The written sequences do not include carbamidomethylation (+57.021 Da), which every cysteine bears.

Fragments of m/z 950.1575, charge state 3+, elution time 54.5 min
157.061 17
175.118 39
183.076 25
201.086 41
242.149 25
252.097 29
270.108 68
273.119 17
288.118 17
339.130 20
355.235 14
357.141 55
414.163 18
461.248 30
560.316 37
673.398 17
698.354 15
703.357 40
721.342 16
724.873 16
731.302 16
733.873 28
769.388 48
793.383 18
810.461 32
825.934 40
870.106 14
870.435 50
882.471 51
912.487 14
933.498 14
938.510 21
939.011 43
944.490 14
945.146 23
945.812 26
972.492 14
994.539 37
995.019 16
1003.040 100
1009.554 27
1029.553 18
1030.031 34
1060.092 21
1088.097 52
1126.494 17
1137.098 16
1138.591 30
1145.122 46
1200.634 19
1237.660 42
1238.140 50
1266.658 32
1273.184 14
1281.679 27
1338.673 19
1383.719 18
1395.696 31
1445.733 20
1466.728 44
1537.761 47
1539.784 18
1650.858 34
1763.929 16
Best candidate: [+42.0106]-ASSSGQNGIQLLLAAEQEAQHIVNTAR
Match confidence: 99%
Mods: acetylation on the N-terminus; Molecular formula: C119H198N38O43; Explained intensity: 69%; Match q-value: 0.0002; Protein: V-type proton ATPase subunit G (LOC104223321, A0A1U7VZ49); Residues: 2-28
Peak identities:
- 175.118: y1 +R
- 461.248: y4 +NTA
- 560.316: y5 +V
- 673.398: y6 +I
- 810.461: y7 +H
- 938.510: y8 +Q
- 1009.554: y9 +A
- 1138.591: y10 +E
- 1266.658: y11 +Q
- 1395.696: y12 +E
- 698.354: y12 2+
- 1466.728: y13 +A
- 733.873: y13 2+
- 1537.761: y14 +A
- 769.388: y14 2+
- 1650.858: y15 +L
- 825.934: y15 2+
- 1763.929: y16 +L
- 882.471: y16 2+
- 939.011: y17 2+ +L
- 1003.040: y18 2+ +Q
- 1088.097: y20 2+ +GI
- 1145.122: y21 2+ +N
- 1237.660: y23 2+ +GQ
- 201.086: b2 +[+42.0106]-AS
- 288.118: b3 +S
- 731.302: b8
- 724.873: y13-H2O 2+
- 994.539: y18-NH3 2+
- 1200.634: y22-NH3 2+
- 183.076: b2-H2O
- 270.108: b3-H2O
- 357.141: b4-H2O
- 414.163: b5-H2O
- 944.490: precursor-NH3 3+
- 242.149: internal IQ
- 273.119: internal SGQ
- 355.235: internal IQL

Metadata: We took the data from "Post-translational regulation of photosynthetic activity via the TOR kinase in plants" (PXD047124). The sample was sourced from Nicotiana benthamiana. Sample conditions: material: leaf. Proteins were digested with trypsin. Spectra were recorded on Q Exactive using HCD fragmentation.